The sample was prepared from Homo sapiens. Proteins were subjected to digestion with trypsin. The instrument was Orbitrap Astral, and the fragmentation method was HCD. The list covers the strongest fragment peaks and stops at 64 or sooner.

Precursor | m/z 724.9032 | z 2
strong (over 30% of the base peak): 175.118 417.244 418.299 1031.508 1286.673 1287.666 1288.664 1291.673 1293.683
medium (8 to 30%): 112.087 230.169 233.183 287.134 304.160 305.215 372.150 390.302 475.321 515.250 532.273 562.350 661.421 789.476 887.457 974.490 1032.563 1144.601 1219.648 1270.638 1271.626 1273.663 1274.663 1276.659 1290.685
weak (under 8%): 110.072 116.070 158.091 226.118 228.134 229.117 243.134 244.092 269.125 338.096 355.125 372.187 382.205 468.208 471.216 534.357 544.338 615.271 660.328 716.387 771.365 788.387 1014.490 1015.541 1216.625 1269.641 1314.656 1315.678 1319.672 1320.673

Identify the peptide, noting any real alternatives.
  [TMTpro]-LGSVQQDLER [0.99]

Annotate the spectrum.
{"417.244": "y3", "175.118": "y1", "1031.508": "y9", "418.299": "b1", "562.350": "b3", "661.421": "b4", "1032.563": "b7", "390.302": "a1", "789.476": "b5", "305.215": "intact tag", "532.273": "y4", "112.087": "immonium R-NH3", "515.250": "y4-NH3", "475.321": "b2", "887.457": "y7", "304.160": "y2", "372.150": "internal QQD", "974.490": "y8", "287.134": "y2-NH3", "788.387": "y6", "228.134": "internal VQ", "243.134": "internal LE", "716.387": "parent-NH3(2+)", "158.091": "y1-NH3", "544.338": "b3-H2O", "534.357": "a3", "244.092": "internal QD", "771.365": "y6-NH3", "1014.490": "y9-NH3", "1015.541": "b7-NH3", "229.117": "internal DL", "471.216": "internal VQQD", "372.187": "internal GSVQ", "660.328": "y5"}

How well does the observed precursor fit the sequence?
The error is -2.6 ppm, given a calculated m/z of 724.9050.

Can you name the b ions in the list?
b1, b2, b3, b4, b5 and b7.

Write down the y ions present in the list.
y1, y2, y3, y4, y5, y6, y7, y8 and y9.